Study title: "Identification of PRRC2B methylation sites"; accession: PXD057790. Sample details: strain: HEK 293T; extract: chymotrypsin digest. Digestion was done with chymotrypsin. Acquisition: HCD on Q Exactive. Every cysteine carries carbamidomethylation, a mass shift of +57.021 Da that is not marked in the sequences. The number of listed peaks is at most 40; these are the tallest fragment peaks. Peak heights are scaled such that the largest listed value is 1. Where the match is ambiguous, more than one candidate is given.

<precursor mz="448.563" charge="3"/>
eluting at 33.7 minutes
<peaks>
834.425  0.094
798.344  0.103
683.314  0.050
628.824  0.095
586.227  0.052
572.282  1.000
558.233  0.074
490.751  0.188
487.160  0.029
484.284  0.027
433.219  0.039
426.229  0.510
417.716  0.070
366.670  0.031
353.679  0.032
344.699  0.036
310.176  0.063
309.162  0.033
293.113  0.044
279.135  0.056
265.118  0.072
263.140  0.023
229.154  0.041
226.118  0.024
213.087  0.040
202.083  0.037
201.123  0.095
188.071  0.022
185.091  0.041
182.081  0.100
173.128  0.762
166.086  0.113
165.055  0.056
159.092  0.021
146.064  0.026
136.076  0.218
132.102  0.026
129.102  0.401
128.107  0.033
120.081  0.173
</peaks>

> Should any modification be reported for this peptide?
Modifications to report: none.

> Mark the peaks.
136.08 is Imm-Y, 173.13 is a2, 182.08 is y1, 201.12 is b2, 265.12 is int YE-CO, 279.14 is y2, 293.11 is int YE, 417.72 is y6-NH3++, 426.23 is y6++, 490.75 is y7++, 572.28 is y8++, 628.82 is y9++, 834.43 is y6-NH3

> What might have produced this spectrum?
SLYEPRYRPY
Certainty: 0.99

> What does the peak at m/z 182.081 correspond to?
What appears at m/z 182.081 is y1, namely the last residue (Y), charge 1+.

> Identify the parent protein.
Protein transport protein Sec16A (SEC16A, O15027), residues 1193 to 1202.

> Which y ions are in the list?
y1, y2, y6, y7, y8 and y9.